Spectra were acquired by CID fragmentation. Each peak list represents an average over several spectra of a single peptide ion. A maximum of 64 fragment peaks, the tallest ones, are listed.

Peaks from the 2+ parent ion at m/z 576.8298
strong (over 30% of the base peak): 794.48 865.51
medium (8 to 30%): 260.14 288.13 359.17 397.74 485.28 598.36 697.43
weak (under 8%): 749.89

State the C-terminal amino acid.
The residue is arginine (R).

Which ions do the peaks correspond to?
m/z 485.28: y4
m/z 598.36: y5
m/z 697.43: y6
m/z 794.48: y7
m/z 397.74: y7^2+
m/z 865.51: y8
m/z 288.13: b2
m/z 359.17: b3
m/z 260.14: a2

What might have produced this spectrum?
#1 TWAPVLPVNR (0.99)